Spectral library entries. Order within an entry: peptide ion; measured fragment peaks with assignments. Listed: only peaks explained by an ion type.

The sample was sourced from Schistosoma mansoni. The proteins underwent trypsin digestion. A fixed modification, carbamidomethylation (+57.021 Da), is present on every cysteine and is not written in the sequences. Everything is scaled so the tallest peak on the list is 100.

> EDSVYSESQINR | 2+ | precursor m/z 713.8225
102.055 8 a1
136.076 56 immonium Y
158.092 7 y1-NH3
175.119 48 y1
216.098 6 int. SQ
217.081 9 a2
227.066 17 b2-H2O
245.075 15 b2
251.102 7 int. YS
272.135 6 y2-NH3
289.161 7 y2
314.098 36 b3-H2O
332.108 17 b3
402.245 7 y3
413.165 9 b4-H2O
530.308 6 y4
617.336 29 y5
746.378 18 y6
833.411 71 y7
996.473 100 y8
1095.534 5 y9
Estimated confidence: 0.99

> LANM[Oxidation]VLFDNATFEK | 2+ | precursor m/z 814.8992
120.081 70 immonium F
129.102 78 y1-H2O
130.086 41 y1-NH3
147.113 72 y1
157.133 54 a2
185.128 100 b2
258.144 35 y2-H2O
271.177 34 a3
276.156 22 y2
299.171 70 b3
423.225 45 y3
446.208 28 b4
524.273 43 y4
709.352 37 y6
824.374 33 y7
971.445 66 y8
1084.526 38 y9
1183.604 28 y10
Estimated confidence: 0.99

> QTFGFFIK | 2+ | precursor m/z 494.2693
74.060 4 immonium T
84.045 11 immonium Q-NH3
84.081 20 immonium K-NH3
86.097 98 immonium L/I
101.071 5 a1
120.081 100 immonium F
129.102 24 y1-H2O
130.086 17 y1-NH3
147.113 23 y1
177.102 2 int. FG-CO
205.097 5 int. FG
212.103 5 b2-H2O
260.196 10 y2
352.165 14 int. FGF
407.264 6 y3
416.192 4 b4-H2O
417.179 4 b4-NH3
563.261 9 b5-H2O
611.353 8 y5
710.327 4 b6-H2O
Estimated confidence: 0.99